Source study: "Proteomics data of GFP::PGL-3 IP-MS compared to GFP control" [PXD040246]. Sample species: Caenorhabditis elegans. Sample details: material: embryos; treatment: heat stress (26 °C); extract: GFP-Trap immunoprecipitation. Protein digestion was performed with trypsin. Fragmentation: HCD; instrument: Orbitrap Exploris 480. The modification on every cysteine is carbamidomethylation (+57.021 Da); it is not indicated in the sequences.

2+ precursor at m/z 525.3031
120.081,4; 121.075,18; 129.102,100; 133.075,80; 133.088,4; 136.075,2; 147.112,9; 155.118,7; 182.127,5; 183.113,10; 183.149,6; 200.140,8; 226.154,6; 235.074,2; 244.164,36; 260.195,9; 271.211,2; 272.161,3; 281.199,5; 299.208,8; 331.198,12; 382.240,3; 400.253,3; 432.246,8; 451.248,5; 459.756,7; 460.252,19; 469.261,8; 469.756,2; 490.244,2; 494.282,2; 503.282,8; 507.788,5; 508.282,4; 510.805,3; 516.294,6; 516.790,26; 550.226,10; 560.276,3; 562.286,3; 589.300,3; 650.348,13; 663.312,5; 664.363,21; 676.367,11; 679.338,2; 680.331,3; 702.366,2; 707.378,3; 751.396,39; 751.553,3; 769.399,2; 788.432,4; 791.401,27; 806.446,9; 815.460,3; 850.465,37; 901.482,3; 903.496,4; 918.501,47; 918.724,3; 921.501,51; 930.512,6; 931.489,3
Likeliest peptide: KAVTFATSPK
Chance of being right: 99%
Chemical formula: C48H80N12O14
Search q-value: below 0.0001
From protein: Puromycin-sensitive aminopeptidase (pam-1, Q4TT88)
Protein positions: 256-265
Residues whose order the peaks leave open: none
Peaks accounted for: F immonium at 120.08, y1-H2O at 129.10, y1 at 147.11, b2-H2O at 182.13, b2-NH3 at 183.11, b2 at 200.14, y2-H2O at 226.15, y2 at 244.16, a3 at 271.21, internal-AVT at 272.16, b3-H2O at 281.20, b3 at 299.21, y3 at 331.20, b4-H2O at 382.24, b4 at 400.25, y4 at 432.25, y5 at 503.28, parent-H2O++ at 516.29, parent-NH3++ at 516.79, y6 at 650.35, y7 at 751.40, b8-H2O at 788.43, b8 at 806.45, y8 at 850.47, b9 at 903.50, y9 at 921.50